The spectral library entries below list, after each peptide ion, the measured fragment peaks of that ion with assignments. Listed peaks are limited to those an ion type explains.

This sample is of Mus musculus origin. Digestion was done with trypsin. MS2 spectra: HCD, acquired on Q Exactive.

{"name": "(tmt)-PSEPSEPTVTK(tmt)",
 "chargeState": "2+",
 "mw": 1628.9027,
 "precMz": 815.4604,
 "Mz": [230.171,296.124,314.135,376.276,386.260,396.245,414.256,459.314,477.324,515.304,525.289,543.299,576.390,611.302,640.354,677.443,699.390,727.385,756.482,774.493,806.456,828.431,838.417,856.426,885.524,903.534,953.476,990.571,1054.535,1069.612,1087.621,1153.592,1254.644,1303.689],
 "intensity": [100,4,2,32,14,4,26,6,36,37,5,62,10,7,5,2,2,5,3,48,5,15,4,27,2,2,1,5,2,2,30,3,1,2],
 "annotation": ["tag ion","int. SEP-18","int. SEP","y1","a2","b2-18","b2","y2-18","y2","a3","b3-18","b3","y3","int. PSEPTV","b4","y4","a5","b5","y5-18","y5","p-18^2","a6","b6-18","b6","y6-18","y6","b7","y7","b8","y8-18","y8","b9","b10","y10"]}
Certainty: 0.99